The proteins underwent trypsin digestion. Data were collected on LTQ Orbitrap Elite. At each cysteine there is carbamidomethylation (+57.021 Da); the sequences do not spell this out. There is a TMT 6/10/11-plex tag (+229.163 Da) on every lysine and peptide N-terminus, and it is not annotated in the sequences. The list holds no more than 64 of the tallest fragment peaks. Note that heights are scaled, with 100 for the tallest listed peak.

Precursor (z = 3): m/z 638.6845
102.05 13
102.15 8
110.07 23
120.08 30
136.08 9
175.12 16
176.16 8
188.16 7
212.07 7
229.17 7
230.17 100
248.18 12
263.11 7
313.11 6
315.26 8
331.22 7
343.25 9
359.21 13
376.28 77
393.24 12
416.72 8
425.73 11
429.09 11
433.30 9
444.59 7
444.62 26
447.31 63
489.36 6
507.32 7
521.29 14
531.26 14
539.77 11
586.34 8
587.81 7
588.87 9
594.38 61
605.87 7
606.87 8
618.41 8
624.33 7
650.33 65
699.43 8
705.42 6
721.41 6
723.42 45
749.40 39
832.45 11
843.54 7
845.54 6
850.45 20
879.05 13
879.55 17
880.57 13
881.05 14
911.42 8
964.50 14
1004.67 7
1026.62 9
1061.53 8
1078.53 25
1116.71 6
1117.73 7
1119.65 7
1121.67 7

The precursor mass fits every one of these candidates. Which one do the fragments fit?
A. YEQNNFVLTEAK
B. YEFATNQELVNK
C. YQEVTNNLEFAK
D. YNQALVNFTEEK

C = YQEVTNNLEFAK. A count of matched b and y ions gives 4 for A, 2 for B, 11 for C and 2 for D.

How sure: 99%
Fragment annotation:
230.17  intact tag
376.28  y1
650.33  b3
447.31  y2
594.38  y3
723.42  y4
749.40  b4
120.08  Imm-F
1078.53  b7
850.45  b5
521.29  b2
964.50  b6
102.05  Imm-E
393.24  b1
136.08  Imm-Y
721.41  a4